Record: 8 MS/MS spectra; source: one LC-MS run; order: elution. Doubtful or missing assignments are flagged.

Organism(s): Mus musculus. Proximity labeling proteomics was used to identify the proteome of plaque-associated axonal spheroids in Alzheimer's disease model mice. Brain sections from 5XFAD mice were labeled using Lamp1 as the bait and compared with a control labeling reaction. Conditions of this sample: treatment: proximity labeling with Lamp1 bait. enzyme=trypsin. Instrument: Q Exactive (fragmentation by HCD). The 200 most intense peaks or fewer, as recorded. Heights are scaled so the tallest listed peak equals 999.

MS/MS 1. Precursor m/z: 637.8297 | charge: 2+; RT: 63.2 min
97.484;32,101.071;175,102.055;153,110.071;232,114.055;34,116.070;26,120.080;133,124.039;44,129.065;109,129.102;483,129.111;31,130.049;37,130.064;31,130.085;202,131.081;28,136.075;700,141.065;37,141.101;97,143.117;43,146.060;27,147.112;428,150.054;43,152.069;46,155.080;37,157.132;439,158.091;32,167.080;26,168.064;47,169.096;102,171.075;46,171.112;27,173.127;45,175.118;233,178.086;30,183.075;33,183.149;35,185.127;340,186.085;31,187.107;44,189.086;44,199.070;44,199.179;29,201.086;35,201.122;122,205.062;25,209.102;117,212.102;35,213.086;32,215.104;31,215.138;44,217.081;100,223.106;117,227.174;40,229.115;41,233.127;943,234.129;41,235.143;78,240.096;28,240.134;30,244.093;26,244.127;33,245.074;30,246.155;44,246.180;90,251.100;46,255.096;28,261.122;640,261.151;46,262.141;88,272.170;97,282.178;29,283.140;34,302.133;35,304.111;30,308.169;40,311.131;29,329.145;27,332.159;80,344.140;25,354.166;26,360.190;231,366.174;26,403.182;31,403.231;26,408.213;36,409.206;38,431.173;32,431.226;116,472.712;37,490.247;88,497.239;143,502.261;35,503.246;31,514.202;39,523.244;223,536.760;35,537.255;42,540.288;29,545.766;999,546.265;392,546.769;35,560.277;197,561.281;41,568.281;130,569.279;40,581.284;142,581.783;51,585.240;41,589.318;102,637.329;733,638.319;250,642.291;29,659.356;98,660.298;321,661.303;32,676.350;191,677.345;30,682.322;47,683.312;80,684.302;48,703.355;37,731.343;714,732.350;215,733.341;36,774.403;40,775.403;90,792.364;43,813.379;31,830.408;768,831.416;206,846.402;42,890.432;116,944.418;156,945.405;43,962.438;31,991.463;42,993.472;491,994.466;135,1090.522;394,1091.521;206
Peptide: IAPYVAHNFN[Deamidated]K (prob. 0.95)
Fragment assignments: imm(H) = 110.071; imm(F) = 120.080; y_1-H2O = 129.102; y_1-NH3 = 130.085; imm(Y) = 136.075; int AP-CO = 141.101; int VA-CO = 143.117; y_1 = 147.112; a_2 = 157.132; int AP = 169.096; int VA = 171.112; b_2 = 185.127; int AH = 209.102; int PY-CO = 233.127; int PY-CO+i = 234.129; y_2-H2O = 244.127; int PY = 261.122; y_2 = 262.141; b_3 = 282.178; int VAH = 308.169; int APY = 332.159; int PYV = 360.190; y_6^2 = 366.174; y_3 = 409.206; int APYV = 431.226; y_8^2 = 497.239; int HNFN[Deamidated] = 514.202; y_4 = 523.244; y_9-NH3^2 = 537.255; y_9^2 = 545.766; y_9^2+i = 546.265; y_9^2+2i = 546.769; int PYVAH = 568.281; y_10^2 = 581.284; y_10^2+i = 581.783; int PYVAHN = 682.322; y_6 = 731.343; y_6+i = 732.350; y_7-NH3 = 813.379; y_7 = 830.408; y_7+i = 831.416; y_8 = 993.472; y_9 = 1090.522; y_9+i = 1091.521

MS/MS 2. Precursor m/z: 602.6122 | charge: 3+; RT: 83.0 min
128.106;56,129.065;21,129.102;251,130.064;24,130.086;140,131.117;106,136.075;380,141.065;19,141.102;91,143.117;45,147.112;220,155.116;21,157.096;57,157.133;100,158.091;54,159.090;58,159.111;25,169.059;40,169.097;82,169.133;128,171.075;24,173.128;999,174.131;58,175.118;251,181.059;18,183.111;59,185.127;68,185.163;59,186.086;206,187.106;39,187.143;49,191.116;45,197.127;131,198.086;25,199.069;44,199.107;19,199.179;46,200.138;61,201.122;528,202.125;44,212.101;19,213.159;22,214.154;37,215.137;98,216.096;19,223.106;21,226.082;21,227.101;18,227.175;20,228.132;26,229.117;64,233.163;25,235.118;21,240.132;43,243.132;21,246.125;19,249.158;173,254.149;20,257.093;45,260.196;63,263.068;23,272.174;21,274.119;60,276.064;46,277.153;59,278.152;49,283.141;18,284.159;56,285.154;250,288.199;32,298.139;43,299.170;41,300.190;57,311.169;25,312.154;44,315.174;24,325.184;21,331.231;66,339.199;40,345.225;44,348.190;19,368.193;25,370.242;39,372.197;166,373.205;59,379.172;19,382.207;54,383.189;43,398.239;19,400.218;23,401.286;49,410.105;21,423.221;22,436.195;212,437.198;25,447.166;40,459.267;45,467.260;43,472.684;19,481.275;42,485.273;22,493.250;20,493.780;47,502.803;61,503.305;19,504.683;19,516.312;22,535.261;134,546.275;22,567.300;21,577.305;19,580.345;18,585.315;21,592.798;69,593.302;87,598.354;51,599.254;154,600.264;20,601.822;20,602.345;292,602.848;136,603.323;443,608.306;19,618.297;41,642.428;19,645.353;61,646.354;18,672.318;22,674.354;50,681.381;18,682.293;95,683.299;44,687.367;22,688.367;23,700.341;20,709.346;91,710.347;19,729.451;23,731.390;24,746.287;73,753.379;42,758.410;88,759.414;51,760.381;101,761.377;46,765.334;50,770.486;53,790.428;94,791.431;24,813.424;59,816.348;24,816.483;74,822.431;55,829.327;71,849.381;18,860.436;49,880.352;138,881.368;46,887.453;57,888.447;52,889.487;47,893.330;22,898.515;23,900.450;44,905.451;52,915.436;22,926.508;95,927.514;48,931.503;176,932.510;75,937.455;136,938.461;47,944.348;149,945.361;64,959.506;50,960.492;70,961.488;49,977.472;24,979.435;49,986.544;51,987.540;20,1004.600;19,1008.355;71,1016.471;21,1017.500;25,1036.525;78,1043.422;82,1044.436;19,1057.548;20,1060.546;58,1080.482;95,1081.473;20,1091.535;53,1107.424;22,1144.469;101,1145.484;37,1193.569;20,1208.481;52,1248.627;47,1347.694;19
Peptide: TVVGQITVDM[Oxidation]M[Dioxidation]YGGMR (prob. 0.25); TVVGQITVDM[Oxidation]MYGGM[Dioxidation]R (prob. 0.10)
The peaks do not settle the modification site.
Fragment assignments (best match): imm(Y) = 136.075; y_1-NH3 = 158.091; a_2 = 173.128; a_2+i = 174.131; y_1 = 175.118; b_2-H2O = 183.111; b_2 = 201.122; b_2+i = 202.125; int VGQ = 285.154; int GQI = 299.170; b_3 = 300.190; b_4-H2O = 339.199; int VGQI = 398.239; int GQIT = 400.218; y_7^2 = 447.166; b_5-H2O = 467.260; y_8-CH4SO^2 = 472.684; b_5 = 485.273; y_8^2 = 504.683; b_6-H2O = 580.345; b_6 = 598.354; y_6 = 746.287; y_7-CH4SO = 829.327; y_7 = 893.330; y_8 = 1008.355; y_9-CH4SO = 1043.422; y_9 = 1107.424; y_10-CH4SO = 1144.469; y_10 = 1208.481

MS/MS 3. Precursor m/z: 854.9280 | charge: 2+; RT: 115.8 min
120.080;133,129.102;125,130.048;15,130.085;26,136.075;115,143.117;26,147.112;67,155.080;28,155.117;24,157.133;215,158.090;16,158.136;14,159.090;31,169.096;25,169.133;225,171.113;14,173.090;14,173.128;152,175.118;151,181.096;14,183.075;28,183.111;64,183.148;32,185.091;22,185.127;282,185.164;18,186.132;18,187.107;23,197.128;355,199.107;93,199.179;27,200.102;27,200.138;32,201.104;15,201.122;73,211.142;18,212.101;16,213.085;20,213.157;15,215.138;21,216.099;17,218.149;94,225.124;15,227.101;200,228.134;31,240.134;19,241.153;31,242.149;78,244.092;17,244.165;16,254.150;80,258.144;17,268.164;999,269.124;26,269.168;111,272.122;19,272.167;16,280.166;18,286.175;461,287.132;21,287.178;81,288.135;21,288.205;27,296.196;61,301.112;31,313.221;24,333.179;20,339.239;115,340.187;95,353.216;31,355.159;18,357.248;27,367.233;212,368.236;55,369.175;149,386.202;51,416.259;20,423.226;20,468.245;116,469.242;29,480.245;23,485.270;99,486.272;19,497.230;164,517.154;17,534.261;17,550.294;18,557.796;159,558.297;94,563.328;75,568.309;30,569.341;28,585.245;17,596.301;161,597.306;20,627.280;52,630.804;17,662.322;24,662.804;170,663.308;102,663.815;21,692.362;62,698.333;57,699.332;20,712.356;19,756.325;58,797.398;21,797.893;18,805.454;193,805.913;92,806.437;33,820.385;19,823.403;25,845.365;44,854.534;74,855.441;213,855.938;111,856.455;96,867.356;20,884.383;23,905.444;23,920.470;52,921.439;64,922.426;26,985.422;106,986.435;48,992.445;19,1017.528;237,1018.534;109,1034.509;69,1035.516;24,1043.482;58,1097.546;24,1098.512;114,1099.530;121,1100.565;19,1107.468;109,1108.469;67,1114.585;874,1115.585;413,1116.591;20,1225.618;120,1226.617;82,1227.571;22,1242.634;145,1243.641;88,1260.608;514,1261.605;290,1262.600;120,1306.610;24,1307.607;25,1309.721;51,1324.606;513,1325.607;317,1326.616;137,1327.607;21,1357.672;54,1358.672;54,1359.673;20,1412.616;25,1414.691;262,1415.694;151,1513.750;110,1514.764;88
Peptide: ALTVPELTQQ[Deamidated]M[Oxidation]FDAK (prob. 0.98)
Fragment assignments: imm(F) = 120.080; y_1-H2O = 129.102; y_1-NH3 = 130.085; y_1 = 147.112; a_2 = 157.133; a_2+i = 158.136; b_2 = 185.127; b_2+i = 186.132; y_2-H2O = 200.138; y_2-NH3 = 201.122; y_2 = 218.149; b_3-H2O = 268.164; b_3-H2O+i = 269.168; b_3 = 286.175; b_3+i = 287.178; y_3 = 333.179; int PEL = 340.187; b_4-H2O = 367.233; b_4-H2O+i = 368.236; y_4 = 480.245; y_5 = 627.280; y_11-CH4SO^2 = 630.804; y_11^2 = 662.804; y_11^2+i = 663.308; y_11^2+2i = 663.815; int PELTQQ[Deamidated] = 698.333; int PELTQQ[Deamidated]+i = 699.332; y_6 = 756.325; y_7-CH4SO = 820.385; y_7-NH3 = 867.356; y_7 = 884.383; y_8 = 985.422; y_9-CH4SO = 1034.509; y_9-CH4SO+i = 1035.516; y_9 = 1098.512; y_10 = 1227.571; y_11-CH4SO = 1260.608; y_11-CH4SO+i = 1261.605; y_11-CH4SO+2i = 1262.600; y_11-H2O = 1306.610; y_11-NH3 = 1307.607; y_11 = 1324.606; y_11+i = 1325.607; y_11+2i = 1326.616; y_12-CH4SO = 1359.673

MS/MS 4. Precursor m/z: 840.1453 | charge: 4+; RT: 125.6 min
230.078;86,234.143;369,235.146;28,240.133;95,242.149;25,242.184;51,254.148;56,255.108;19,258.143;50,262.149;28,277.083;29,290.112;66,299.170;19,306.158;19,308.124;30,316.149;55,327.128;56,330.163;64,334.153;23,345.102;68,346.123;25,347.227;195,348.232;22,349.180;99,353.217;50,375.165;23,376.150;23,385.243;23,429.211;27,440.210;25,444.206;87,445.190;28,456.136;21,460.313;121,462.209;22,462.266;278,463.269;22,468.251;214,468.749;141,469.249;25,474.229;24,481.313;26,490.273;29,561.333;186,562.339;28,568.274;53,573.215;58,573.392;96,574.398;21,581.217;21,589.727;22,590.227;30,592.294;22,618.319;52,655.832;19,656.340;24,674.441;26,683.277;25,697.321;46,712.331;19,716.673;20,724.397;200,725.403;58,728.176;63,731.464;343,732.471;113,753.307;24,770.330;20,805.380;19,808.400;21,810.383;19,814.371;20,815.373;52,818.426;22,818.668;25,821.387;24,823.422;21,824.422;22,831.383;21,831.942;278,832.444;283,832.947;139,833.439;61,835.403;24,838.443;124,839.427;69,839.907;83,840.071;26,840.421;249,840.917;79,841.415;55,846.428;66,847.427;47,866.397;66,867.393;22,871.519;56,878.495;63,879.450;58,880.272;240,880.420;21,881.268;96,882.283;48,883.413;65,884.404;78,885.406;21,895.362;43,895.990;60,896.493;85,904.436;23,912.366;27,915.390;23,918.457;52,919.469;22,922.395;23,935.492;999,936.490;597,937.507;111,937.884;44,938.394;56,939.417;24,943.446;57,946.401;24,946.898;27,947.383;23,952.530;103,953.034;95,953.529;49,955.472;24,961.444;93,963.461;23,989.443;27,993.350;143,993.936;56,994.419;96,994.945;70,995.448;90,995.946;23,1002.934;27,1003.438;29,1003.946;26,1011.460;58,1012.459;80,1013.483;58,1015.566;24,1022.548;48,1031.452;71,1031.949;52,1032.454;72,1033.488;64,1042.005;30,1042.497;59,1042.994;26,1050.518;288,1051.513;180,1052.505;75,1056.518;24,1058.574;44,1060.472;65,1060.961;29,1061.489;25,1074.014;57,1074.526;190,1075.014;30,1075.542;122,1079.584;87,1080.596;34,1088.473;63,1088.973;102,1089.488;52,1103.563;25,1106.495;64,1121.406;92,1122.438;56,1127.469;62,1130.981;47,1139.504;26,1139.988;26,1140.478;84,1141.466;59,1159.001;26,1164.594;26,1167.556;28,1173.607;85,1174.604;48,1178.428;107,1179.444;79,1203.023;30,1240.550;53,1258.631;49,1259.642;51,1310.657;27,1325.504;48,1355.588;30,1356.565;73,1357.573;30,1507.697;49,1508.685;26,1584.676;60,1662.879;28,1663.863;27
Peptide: KESESCDCLQGFQLTHSLGGGTGSGM[Oxidation]GTLLISK (prob. 0.90)
Fragment assignments: y_2 = 234.143; y_2+i = 235.146; b_2-H2O = 240.133; b_2 = 258.143; int LQG = 299.170; int ESE = 346.123; y_3 = 347.227; y_3+i = 348.232; int GTLL = 385.243; y_4 = 460.313; y_5 = 573.392; y_5+i = 574.398; y_6 = 674.441; y_7 = 731.464; y_7+i = 732.471; y_9-CH4SO = 871.519; y_8 = 878.495; b_8 = 882.283; b_16-NH3^2 = 895.362; b_17-H2O^2 = 938.394; b_18-H2O^2 = 994.945; b_18-H2O^2+i = 995.448; b_18-H2O^2+2i = 995.946; y_11-CH4SO = 1015.566; y_10 = 1022.548; b_19^2 = 1032.454; y_11 = 1079.584; y_11+i = 1080.596; b_22-H2O^2 = 1130.981; b_22^2 = 1139.988; b_24-H2O^2 = 1203.023; b_25^2 = 1240.550

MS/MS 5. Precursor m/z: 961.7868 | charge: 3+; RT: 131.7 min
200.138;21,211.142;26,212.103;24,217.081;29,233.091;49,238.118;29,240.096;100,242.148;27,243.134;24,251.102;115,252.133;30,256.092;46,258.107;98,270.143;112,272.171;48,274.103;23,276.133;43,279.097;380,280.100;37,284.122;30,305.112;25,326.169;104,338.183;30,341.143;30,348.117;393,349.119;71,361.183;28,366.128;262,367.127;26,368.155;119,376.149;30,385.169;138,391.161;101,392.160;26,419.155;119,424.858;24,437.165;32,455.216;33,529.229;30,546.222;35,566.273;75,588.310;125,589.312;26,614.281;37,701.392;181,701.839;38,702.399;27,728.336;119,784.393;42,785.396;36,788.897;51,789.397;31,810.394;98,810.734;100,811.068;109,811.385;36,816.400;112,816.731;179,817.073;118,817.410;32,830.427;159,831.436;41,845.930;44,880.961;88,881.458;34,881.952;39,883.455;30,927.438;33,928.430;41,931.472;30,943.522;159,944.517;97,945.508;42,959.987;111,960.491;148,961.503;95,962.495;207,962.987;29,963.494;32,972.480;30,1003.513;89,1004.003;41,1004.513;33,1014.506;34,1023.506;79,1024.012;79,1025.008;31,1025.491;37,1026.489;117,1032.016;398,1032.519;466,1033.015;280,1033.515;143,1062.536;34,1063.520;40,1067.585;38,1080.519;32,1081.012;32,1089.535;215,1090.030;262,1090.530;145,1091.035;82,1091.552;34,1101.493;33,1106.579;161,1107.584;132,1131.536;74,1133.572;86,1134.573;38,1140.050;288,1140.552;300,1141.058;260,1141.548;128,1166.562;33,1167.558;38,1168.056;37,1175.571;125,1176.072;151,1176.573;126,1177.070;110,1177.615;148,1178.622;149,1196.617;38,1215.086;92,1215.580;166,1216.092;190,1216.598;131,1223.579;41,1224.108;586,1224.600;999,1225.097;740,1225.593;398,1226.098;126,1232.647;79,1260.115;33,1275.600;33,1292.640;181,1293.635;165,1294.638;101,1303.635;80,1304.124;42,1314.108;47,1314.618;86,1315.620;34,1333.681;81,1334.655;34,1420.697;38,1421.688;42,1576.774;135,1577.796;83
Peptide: EQPLDEEM[Oxidation]KEAFQN[Deamidated]AYLELGGLGER (prob. 0.85)
Fragment assignments: b_2-H2O = 240.096; b_2 = 258.107; y_3 = 361.183; y_6 = 588.310; y_6+i = 589.312; y_7 = 701.392; y_13-H2O^2 = 701.839; y_7+i = 702.399; y_14^2 = 784.393; y_15-NH3^2 = 811.385; y_8 = 830.427; y_8+i = 831.436; y_9 = 943.522; y_10 = 1106.579; y_10+i = 1107.584; y_11 = 1177.615; y_11+i = 1178.622; y_12-NH3 = 1275.600; y_12 = 1292.640; y_12+i = 1293.635; y_12+2i = 1294.638; y_13 = 1420.697; y_13+i = 1421.688

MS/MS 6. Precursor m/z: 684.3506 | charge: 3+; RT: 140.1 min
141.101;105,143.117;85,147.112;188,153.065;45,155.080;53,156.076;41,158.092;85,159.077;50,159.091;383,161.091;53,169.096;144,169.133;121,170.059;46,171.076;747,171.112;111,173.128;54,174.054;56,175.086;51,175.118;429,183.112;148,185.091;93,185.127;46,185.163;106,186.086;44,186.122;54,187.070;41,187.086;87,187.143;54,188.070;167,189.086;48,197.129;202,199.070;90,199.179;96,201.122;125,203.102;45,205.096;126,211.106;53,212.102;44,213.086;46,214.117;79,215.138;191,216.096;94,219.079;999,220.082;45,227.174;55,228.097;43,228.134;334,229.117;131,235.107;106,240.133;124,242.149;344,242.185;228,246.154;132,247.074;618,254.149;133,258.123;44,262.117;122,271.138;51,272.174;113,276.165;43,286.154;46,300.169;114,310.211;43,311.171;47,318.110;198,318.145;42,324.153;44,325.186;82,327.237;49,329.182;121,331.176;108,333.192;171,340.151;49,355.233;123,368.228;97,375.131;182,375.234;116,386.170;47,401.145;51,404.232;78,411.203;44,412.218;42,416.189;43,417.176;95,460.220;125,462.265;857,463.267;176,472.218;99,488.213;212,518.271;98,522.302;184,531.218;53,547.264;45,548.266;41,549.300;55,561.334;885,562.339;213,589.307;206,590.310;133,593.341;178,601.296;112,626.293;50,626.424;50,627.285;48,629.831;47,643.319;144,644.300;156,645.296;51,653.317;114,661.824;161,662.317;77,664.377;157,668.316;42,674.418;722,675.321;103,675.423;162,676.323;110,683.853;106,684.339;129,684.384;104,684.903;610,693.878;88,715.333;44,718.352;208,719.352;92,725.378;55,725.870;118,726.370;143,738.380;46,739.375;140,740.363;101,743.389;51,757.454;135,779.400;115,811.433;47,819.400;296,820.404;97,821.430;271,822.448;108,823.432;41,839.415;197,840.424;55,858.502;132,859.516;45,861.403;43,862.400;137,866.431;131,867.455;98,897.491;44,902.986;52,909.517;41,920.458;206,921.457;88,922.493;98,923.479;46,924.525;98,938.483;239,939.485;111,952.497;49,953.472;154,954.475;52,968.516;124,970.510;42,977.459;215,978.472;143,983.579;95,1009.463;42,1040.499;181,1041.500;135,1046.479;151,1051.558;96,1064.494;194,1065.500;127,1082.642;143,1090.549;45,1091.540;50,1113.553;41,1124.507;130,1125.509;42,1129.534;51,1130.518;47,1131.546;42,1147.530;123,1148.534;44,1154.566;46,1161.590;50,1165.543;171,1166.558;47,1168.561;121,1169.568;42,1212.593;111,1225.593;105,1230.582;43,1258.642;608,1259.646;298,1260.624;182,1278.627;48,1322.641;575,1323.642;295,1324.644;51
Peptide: unidentified

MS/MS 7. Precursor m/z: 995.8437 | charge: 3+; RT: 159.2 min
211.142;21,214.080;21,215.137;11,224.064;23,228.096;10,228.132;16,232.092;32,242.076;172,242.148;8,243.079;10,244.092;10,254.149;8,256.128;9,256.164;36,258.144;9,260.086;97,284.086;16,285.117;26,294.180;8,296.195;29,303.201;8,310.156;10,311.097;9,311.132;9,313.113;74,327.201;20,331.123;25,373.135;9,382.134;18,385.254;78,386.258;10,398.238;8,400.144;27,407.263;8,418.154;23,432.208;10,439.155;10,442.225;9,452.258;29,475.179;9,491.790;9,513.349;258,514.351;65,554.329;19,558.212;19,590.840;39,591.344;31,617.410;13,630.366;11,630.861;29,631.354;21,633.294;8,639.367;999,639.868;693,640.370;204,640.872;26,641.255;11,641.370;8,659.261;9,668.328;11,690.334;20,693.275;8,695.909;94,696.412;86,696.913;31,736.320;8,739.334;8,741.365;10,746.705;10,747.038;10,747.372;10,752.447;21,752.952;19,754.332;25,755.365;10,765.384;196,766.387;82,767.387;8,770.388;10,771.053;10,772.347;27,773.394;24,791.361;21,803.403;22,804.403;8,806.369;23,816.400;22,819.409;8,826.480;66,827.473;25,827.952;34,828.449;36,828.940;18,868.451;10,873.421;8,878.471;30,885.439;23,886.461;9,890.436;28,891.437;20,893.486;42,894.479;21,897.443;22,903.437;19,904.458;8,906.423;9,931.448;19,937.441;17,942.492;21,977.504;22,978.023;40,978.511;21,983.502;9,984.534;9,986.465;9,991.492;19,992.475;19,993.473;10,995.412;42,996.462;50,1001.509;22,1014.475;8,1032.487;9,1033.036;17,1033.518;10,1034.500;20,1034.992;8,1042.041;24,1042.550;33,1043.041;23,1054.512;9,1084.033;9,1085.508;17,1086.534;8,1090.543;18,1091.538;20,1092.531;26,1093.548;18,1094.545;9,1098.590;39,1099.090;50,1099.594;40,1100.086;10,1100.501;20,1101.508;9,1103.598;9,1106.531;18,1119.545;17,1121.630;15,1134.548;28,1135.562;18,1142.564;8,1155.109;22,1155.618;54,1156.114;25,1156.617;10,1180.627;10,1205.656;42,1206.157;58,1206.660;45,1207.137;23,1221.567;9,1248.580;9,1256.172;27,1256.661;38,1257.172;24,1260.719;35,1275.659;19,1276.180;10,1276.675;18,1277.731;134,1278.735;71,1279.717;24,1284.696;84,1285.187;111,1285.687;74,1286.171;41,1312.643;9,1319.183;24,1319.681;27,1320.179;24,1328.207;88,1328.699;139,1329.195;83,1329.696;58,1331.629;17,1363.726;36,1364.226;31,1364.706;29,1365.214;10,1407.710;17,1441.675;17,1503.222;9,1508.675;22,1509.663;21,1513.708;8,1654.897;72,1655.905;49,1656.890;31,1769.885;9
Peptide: DGSASGTTLLEALDC[Trioxidation]ILPPTRPTDKPLR (prob. 0.90)
Fragment assignments: int LP = 211.142; int TL = 215.137; a_3 = 232.092; b_3-H2O = 242.076; b_3-H2O+i = 243.079; b_3 = 260.086; b_4-H2O = 313.113; b_4 = 331.123; y_3 = 385.254; y_3+i = 386.258; b_5-H2O = 400.144; b_5 = 418.154; int PTDK = 442.225; int PPTR = 452.258; b_6 = 475.179; y_8^2 = 491.790; y_4 = 513.349; y_4+i = 514.351; b_7-H2O = 558.212; y_10^2 = 590.840; y_10^2+i = 591.344; y_11-H2O^2 = 630.366; y_11-NH3^2 = 630.861; y_11^2 = 639.367; y_11^2+i = 639.868; y_11^2+2i = 640.370; y_11^2+3i = 640.872; b_8-H2O = 659.261; int PTRPTD = 668.328; y_12^2 = 695.909; y_12^2+i = 696.412; y_12^2+2i = 696.913; y_13^2 = 752.447; y_13^2+i = 752.952; b_9-H2O = 772.347; y_7 = 826.480; y_14^2 = 827.952; y_14^2+i = 828.449; b_10-H2O = 885.439; b_10 = 903.437; b_11-H2O = 1014.475; b_11 = 1032.487; y_18-H2O^2 = 1033.036; y_18-NH3^2 = 1033.518; y_18^2 = 1042.041; y_18^2+i = 1042.550; b_12-H2O = 1085.508; y_19^2 = 1098.590; y_19^2+i = 1099.090; y_19^2+2i = 1099.594; y_19^2+3i = 1100.086; y_20^2 = 1155.109; y_20^2+i = 1155.618; y_20^2+2i = 1156.114; y_20^2+3i = 1156.617; y_21^2 = 1205.656; y_21^2+i = 1206.157; y_21^2+2i = 1206.660; y_22^2 = 1256.172; y_11-NH3 = 1260.719; y_23-H2O^2 = 1275.659; y_23-NH3^2 = 1276.180; y_23-NH3^2+i = 1276.675; y_11 = 1277.731; y_11+i = 1278.735; y_23^2 = 1284.696; y_23^2+i = 1285.187; y_23^2+2i = 1285.687; y_24-H2O^2 = 1319.183; y_24-H2O^2+i = 1319.681; y_24-H2O^2+2i = 1320.179; y_24^2 = 1328.207; y_24^2+i = 1328.699; y_24^2+2i = 1329.195; y_24^2+3i = 1329.696; b_14 = 1331.629; y_25^2 = 1363.726; y_25^2+i = 1364.226; y_14 = 1654.897; y_14+i = 1655.905

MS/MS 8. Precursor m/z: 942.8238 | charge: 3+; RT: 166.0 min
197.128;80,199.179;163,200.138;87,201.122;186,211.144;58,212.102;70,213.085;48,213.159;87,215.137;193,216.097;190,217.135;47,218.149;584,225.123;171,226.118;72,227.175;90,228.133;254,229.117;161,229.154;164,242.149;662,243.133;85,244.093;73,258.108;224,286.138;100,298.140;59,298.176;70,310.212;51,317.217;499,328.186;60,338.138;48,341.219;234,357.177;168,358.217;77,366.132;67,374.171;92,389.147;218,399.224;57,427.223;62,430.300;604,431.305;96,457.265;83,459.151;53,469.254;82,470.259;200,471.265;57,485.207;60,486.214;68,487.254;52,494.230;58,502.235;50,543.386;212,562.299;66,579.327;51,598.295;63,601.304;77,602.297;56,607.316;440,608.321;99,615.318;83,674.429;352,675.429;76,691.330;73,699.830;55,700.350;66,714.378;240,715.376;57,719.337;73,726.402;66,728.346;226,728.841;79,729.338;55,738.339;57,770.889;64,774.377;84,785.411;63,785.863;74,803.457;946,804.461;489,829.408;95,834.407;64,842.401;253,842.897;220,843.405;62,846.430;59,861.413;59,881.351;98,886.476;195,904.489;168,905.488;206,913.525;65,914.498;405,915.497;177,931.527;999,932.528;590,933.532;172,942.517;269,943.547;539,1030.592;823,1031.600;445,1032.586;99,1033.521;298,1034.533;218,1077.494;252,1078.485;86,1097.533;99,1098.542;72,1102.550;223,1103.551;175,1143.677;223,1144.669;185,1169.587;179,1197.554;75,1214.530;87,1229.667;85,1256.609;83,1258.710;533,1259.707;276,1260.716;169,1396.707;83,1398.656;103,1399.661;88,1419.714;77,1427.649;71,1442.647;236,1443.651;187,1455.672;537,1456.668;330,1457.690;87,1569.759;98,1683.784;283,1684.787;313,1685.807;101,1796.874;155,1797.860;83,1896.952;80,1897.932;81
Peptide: LQVEHPVTEC[Trioxidation]ITGLDLVQEMILVAK (prob. 0.85)
Fragment assignments: int PV = 197.128; int IL-CO = 199.179; y_2-H2O = 200.138; y_2-NH3 = 201.122; int LV = 213.159; int IT = 215.137; y_2 = 218.149; b_2-NH3 = 225.123; int IL = 227.175; int QV = 228.133; int VE = 229.117; b_2 = 242.149; int QE = 258.108; int GLD = 286.138; int PVT = 298.176; y_3 = 317.217; int DLV = 328.186; b_3 = 341.219; int QVE = 357.177; int MIL = 358.217; int C[Trioxidation]IT = 366.132; int EMI = 374.171; int QEM = 389.147; int GLDL = 399.224; y_4 = 430.300; y_4+i = 431.305; y_8-H2O^2 = 457.265; b_4 = 470.259; b_4+i = 471.265; int EMIL = 487.254; int QEMI = 502.235; y_5 = 543.386; a_5 = 579.327; b_5 = 607.316; b_5+i = 608.321; y_6 = 674.429; y_6+i = 675.429; b_12^2 = 699.830; b_13-H2O^2 = 719.337; b_13^2 = 728.346; b_13^2+i = 728.841; b_13^2+2i = 729.338; y_7 = 803.457; y_7+i = 804.461; b_15^2 = 842.401; b_15^2+i = 842.897; b_15^2+2i = 843.405; b_8-H2O = 886.476; b_8 = 904.489; y_8-H2O = 913.525; y_8-NH3 = 914.498; y_8-NH3+i = 915.497; y_8 = 931.527; y_8+i = 932.528; y_8+2i = 933.532; y_9 = 1030.592; y_9+i = 1031.600; b_9 = 1033.521; b_9+i = 1034.533; y_10 = 1143.677; y_11 = 1258.710; y_11+i = 1259.707; y_11+2i = 1260.716; b_12 = 1398.656; b_12+i = 1399.661; b_13 = 1455.672; b_13+i = 1456.668; b_15 = 1683.784; b_15+i = 1684.787; b_16 = 1796.874